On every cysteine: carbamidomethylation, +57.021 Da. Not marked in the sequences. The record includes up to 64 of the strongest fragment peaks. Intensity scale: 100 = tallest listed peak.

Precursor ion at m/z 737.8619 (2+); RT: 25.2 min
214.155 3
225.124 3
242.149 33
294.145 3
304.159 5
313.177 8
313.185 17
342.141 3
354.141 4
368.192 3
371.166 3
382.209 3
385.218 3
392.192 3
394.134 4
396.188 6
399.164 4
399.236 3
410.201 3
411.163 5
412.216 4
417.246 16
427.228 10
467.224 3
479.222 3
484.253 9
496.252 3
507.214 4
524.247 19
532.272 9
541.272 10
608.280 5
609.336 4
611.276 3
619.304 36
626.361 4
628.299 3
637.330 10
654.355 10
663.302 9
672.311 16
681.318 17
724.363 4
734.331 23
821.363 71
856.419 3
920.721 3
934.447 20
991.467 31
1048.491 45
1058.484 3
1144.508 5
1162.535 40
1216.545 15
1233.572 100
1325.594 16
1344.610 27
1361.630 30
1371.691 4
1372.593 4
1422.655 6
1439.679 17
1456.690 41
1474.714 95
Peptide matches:
  IQANGGLSDSDIER (confidence 0.99)
Mods: none | Monoisotopic mass: 1473.7059 Da | Bonds covered: 12 of 13 | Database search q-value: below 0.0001 | Species: Caulobacter vibrioides | Measured neutral mass: 1473.709 Da | Stretches of unproven order: E13-R14
Marked peaks:
214.155 3 a2
225.124 3 b2-NH3
242.149 33 b2
294.145 3 unassigned
304.159 5 y2
313.177 8 unassigned
313.185 17 b3
342.141 3 unassigned
354.141 4 unassigned
368.192 3 unassigned
371.166 3 int QANG
382.209 3 unassigned
385.218 3 unassigned
392.192 3 unassigned
394.134 4 unassigned
396.188 6 unassigned
399.164 4 unassigned
399.236 3 y3-H2O
410.201 3 b4-NH3
411.163 5 unassigned
412.216 4 unassigned
417.246 16 y3
427.228 10 b4
467.224 3 b5-NH3
479.222 3 unassigned
484.253 9 b5
496.252 3 unassigned
507.214 4 unassigned
524.247 19 b6-NH3
532.272 9 y4
541.272 10 b6
608.280 5 y12-H2O++
609.336 4 unassigned
611.276 3 unassigned
619.304 36 y5
626.361 4 a7
628.299 3 unassigned
637.330 10 b7-NH3
654.355 10 b7
663.302 9 unassigned
672.311 16 y13-H2O++
681.318 17 y13++
724.363 4 b8-NH3
734.331 23 y6
821.363 71 y7
856.419 3 b9
920.721 3 unassigned
934.447 20 y8
991.467 31 y9
1048.491 45 y10
1058.484 3 b11
1144.508 5 unassigned
1162.535 40 y11
1216.545 15 y12-NH3
1233.572 100 y12
1325.594 16 unassigned
1344.610 27 y13-NH3
1361.630 30 y13
1371.691 4 unassigned
1372.593 4 unassigned
1422.655 6 unassigned
1439.679 17 unassigned
1456.690 41 unassigned
1474.714 95 precursor

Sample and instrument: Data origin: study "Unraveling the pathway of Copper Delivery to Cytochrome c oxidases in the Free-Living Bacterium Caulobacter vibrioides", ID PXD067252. Organism: Caulobacter vibrioides NA1000. Conditions of this sample: strain: NA1000; material: whole cells. The digesting enzyme was trypsin. The measurements were made on timsTOF Pro.